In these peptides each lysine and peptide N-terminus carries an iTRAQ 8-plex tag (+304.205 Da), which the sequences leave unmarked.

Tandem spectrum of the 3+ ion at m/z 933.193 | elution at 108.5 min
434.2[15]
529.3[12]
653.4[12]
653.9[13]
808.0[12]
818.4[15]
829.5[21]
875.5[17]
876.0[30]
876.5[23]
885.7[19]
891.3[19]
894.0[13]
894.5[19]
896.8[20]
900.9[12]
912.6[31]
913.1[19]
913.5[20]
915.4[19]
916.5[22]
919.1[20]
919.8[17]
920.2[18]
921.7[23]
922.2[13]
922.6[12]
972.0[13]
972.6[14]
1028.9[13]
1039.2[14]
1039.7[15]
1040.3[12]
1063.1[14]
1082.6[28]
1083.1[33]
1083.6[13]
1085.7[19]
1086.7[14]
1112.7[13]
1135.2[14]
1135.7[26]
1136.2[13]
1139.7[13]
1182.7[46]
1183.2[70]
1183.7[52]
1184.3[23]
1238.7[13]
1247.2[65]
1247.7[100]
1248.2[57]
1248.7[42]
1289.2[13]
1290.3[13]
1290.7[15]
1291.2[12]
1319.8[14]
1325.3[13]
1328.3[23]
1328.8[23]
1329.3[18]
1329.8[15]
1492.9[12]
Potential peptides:
1. ESLSGQAATRPLVATVGLNVPASVR (99%)
PTMs: only the fixed ones | Formula: C114[13C]7H209N36[15N]O38 | Monoisotopic mass: 2796.5764 Da | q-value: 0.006 | Protein: Cytochrome b-c1 complex subunit Rieske, mitochondrial (Uqcrfs1, P20788) | Position in protein: 53-77 | Protein's organism: Rattus norvegicus | Observed mass: 2796.557 Da | Order not fixed by the main ion series: S2-L3, G5-A8, T9-R10, P11-V13, P21-R25
Fragment assignments: 434.2 -> b1, 529.3 -> y5, 653.4 -> b10^2+, 808.0 -> b13^2+, 876.0 -> y17^2+, 894.0 -> b15^2+, 912.6 -> y9, 972.0 -> b17^2+, 1028.9 -> b18^2+, 1039.2 -> y21^2+, 1083.1 -> y22^2+, 1085.7 -> b19^2+, 1112.7 -> y11, 1135.2 -> b20^2+, 1183.2 -> y24^2+, 1183.7 -> y12 or b21^2+, 1492.9 -> y15

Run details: The sample was taken from Rattus norvegicus. The sample: strain: Sprague Dawley; material: primary neonatal cardiomyocytes; treatment: anti-Flag immunoprecipitation; medium: DMEM/F12 with 10% fetal bovine serum; mixed conditions: 3 Flag-MEF2A transfected and 3 non-transfected control IPs. Proteolysis was carried out with trypsin. The measurements used Orbitrap Fusion as the mass spectrometer and CID for fragmentation. Low-resolution MS/MS; allow 0.5 m/z on fragment masses.